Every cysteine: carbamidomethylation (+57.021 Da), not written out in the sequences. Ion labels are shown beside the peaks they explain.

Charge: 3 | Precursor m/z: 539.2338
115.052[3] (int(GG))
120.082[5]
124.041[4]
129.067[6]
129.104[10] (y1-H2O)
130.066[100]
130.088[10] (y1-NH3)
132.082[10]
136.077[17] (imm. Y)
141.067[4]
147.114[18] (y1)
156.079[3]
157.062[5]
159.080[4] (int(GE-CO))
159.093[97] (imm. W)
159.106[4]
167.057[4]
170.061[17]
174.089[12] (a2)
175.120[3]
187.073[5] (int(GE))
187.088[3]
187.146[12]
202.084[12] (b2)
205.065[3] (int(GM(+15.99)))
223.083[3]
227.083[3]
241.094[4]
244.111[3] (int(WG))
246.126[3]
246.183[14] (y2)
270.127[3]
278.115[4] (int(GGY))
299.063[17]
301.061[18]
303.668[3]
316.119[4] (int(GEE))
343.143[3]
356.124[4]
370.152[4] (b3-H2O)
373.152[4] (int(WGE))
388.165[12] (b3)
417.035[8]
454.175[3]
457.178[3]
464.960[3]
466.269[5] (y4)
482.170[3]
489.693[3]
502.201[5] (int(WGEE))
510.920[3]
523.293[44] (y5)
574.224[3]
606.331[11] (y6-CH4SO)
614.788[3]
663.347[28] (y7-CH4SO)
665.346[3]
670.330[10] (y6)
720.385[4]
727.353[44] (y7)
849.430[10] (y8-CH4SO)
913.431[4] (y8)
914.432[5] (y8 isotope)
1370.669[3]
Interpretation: NSWGEEWGM(+15.99)GGYVK (0.99)
Modifications: oxidation on M9
Theoretical neutral mass: 1614.6773 Da
Matched intensity: 59%
Bonds covered: 9 of 13
Source protein: Procathepsin L (CTSL, P07711)
Organism: Homo sapiens

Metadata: Taxonomy: Homo sapiens. The digest was prepared with trypsin. Tandem mass spectra were obtained by HCD.